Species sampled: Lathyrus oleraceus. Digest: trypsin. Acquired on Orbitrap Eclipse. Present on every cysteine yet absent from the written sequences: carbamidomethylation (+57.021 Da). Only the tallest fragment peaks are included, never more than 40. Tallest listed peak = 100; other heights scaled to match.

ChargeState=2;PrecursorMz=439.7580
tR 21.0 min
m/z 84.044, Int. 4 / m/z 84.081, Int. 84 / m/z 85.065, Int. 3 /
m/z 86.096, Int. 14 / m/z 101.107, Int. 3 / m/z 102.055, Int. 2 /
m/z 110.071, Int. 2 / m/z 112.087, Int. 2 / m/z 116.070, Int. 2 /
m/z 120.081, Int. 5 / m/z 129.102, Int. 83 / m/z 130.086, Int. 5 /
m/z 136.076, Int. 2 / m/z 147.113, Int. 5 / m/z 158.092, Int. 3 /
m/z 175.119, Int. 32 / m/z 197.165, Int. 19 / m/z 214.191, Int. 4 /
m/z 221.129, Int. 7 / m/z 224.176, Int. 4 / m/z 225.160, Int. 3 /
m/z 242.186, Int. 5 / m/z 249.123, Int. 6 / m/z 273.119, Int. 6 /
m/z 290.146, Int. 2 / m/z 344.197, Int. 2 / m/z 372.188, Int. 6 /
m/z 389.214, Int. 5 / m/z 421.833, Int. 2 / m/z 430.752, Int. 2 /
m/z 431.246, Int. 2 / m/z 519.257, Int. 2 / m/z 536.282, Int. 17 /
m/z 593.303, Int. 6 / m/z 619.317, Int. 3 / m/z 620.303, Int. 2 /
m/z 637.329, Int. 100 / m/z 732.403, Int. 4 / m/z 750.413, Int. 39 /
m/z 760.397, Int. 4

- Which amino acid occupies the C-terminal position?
  It is arginine (R).

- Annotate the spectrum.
  175.119 → y1
290.146 → y2
389.214 → y3
536.282 → y4
637.329 → y5
750.413 → y6
242.186 → b2
158.092 → y1-NH3
273.119 → y2-NH3
372.188 → y3-NH3
519.257 → y4-NH3
619.317 → y5-H2O
620.303 → y5-NH3
732.403 → y6-H2O
224.176 → b2-H2O
225.160 → b2-NH3
101.107 → a1
214.191 → a2
430.752 → prec-H2O++
431.246 → prec-NH3++
221.129 → internal TF-CO
249.123 → internal TF
84.081 → imm K-NH3
86.096 → imm L/I
112.087 → imm R-NH3
120.081 → imm F

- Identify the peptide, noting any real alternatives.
  1. KITFVDR (almost certain)

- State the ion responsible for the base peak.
  At m/z 637.329: y5, corresponding to the last 5 residues (TFVDR), charge 1+.

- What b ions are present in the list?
  b2.

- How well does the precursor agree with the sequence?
  The theoretical m/z is 439.7584, which gives an error of -0.8 ppm.